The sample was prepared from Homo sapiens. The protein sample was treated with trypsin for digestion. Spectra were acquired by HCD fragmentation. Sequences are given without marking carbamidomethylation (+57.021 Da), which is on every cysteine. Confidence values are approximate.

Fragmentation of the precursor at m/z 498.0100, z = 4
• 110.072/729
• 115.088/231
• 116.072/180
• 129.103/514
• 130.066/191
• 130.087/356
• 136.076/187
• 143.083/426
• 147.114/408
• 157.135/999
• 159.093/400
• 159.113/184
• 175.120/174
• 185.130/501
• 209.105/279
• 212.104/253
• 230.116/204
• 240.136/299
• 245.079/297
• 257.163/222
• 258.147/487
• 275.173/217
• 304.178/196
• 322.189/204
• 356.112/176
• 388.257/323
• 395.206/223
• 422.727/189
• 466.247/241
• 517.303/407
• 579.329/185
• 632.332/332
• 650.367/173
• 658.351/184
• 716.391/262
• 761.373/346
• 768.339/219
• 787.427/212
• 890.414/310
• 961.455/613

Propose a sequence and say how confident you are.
{"LAASVHALHQAQ[+0.9840]EDELQK": "98%"}

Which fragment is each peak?
157.135 → a2
110.072 → Imm-H
961.455 → y8
129.103 → y1-H2O
185.130 → b2
258.147 → y2-NH3
143.083 → internal AA
147.114 → y1
517.303 → y4
130.087 → y1-NH3
761.373 → y6
632.332 → y5
388.257 → y3
890.414 → y7
245.079 → internal ED
209.105 → internal HA
212.104 → internal AAS-H2O
115.088 → internal AA-CO
395.206 → internal ASVH
257.163 → y2-H2O
275.173 → y2
230.116 → internal AAS
322.189 → internal HAL
579.329 → b6
650.367 → b7